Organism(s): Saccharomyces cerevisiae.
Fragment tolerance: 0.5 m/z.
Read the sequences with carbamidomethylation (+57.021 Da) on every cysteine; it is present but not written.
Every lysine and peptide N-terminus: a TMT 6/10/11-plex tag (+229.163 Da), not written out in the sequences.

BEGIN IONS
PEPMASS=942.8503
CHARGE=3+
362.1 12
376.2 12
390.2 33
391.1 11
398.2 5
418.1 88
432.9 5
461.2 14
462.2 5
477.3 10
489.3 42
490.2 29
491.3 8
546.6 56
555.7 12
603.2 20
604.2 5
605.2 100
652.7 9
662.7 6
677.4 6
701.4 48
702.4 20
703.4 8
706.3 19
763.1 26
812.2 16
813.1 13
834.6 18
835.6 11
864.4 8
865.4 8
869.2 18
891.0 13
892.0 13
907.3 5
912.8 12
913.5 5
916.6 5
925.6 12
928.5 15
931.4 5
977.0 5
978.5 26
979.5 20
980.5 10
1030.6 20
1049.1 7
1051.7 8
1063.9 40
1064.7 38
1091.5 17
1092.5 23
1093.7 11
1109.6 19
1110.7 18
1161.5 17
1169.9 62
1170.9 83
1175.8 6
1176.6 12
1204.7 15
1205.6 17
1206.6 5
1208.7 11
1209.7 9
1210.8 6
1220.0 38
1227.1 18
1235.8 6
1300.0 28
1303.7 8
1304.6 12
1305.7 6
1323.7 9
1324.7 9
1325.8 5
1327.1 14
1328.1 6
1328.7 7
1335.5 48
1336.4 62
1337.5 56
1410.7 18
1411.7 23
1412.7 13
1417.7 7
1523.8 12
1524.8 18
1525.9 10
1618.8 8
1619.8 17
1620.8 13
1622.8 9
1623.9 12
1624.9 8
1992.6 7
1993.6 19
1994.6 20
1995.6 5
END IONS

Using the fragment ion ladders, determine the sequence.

Precursor m/z 942.8503 at 3+ works out to 2825.529 Da neutral mass.

The y ions, taken from the C-terminus, build up from water plus a proton (19.018):
y1 376.2: +357.2 = K(+229.16)
y2 477.3: +101.1 = T
y3 834.6: +357.3 = K(+229.16)
y5 1109.6: +275.0 = tentatively C(+57.02) + D, or F + Q, or M(+15.99) + Q, order unknown
y6 1208.7: +99.1 = V
y7 1323.7: +115.0 = D
y8 1410.7: +87.0 = S
y9 1523.8: +113.1 = L/I
y10 1622.8: +99.0 = V
Going from the last y ion to the whole peptide (MH+): 1203.7 = a gap of unknown composition

b fragments, read from the N-terminus, starting with one proton (1.007):
b1 390.2: +389.2 = C(+57.02) with the terminal +229.16
b2 489.3: +99.1 = V
b4 701.4: +212.1 = tentatively D + P, or L/I + V, order unknown
b5 864.4: +163.0 = Y
b6 978.5: +114.1 = N
b7 1091.5: +113.0 = L/I
b8 1204.7: +113.2 = L/I
b9 1303.7: +99.0 = V
b(n) 1618.8: +315.1 = tentatively E + W, order unknown

These singly charged ions give only part of the sequence: CV{212.1}YNLLVLSDV{275.0}KTK. Each L may be isoleucine.

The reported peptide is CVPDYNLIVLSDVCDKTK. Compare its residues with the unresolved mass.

212.1 = PD (calculated 212.080)
275.0 = C[Carbamidomethyl]D (calculated 275.058)
The peptide's calculated mass is 2825.528 Da.

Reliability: confident, 99%
Matched peaks: 362.1: a1; 376.2: y1; 390.2: b1; 391.1: b1+i; 418.1: y3^2; 432.9: b5^2; 461.2: a2; 477.3: y2; 489.3: b2; 605.2: y6^2; 652.7: b9^2; 701.4: b4; 702.4: b4+i; 812.2: y10^2; 834.6: y3; 835.6: y3+i; 864.4: b5; 978.5: b6; 979.5: b6+i; 1063.9: y14^2; 1091.5: b7; 1092.5: y5-NH3; 1093.7: y5-NH3+i; 1109.6: y5; 1169.9: y16^2; 1175.8: b16^2; 1176.6: a8; 1204.7: b8; 1208.7: y6; 1209.7: y6+i; 1303.7: b9; 1323.7: y7; 1324.7: y7+i; 1410.7: y8; 1523.8: y9; 1618.8: b12; 1622.8: y10